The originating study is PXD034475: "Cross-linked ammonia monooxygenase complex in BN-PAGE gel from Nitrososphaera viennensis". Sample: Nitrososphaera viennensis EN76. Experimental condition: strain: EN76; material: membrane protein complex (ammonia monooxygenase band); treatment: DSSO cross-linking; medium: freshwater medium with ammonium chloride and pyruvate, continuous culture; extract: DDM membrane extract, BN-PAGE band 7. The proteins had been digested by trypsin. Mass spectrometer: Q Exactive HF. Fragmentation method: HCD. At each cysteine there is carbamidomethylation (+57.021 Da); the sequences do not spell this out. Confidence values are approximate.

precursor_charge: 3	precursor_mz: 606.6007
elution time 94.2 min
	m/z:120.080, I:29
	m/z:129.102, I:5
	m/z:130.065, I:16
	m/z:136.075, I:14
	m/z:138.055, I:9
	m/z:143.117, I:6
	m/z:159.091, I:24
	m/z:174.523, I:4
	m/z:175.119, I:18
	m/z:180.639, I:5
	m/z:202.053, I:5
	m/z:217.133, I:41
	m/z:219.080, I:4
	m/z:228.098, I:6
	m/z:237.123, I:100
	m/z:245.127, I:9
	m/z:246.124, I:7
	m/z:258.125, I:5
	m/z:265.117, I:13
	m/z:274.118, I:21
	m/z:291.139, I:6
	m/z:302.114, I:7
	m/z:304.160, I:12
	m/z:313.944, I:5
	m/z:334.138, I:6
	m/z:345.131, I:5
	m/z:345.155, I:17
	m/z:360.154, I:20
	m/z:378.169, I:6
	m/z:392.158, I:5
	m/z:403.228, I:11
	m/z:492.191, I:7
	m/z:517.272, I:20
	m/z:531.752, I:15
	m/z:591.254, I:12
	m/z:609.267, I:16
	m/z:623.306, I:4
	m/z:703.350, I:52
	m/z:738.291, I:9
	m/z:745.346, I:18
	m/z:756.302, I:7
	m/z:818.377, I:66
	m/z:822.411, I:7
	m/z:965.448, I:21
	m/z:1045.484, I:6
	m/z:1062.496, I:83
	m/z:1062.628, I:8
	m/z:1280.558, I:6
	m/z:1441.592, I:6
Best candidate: TYSWAM[Oxidation]PFDWNVER (prob. 0.99)
Theoretical neutral mass: 1816.7879 Da
Error: -4.2 ppm
Intensity explained: 84%
Bond coverage: 11 of 13
Matched peaks: 175.119: y1, 304.160: y2, 403.228: y3, 517.272: y4, 703.350: y5, 818.377: y6, 965.448: y7, 1062.496: y8, 531.752: y8++, 1280.558: y10, 265.117: b2, 609.267: b5, 756.302: b6, 334.138: b3-H2O, 591.254: b5-H2O, 738.291: b6-H2O, 237.123: a2, 217.133: PF-CO internal, 219.080: AM[Oxidation] internal, 245.127: PF internal, 246.124: SW-CO internal, 258.125: WA internal, 274.118: SW internal, 302.114: DW internal, 345.155: SWA internal, 360.154: PFD internal, 492.191: SWAM[Oxidation] internal, 120.080: F immonium, 136.075: Y immonium, 159.091: W immonium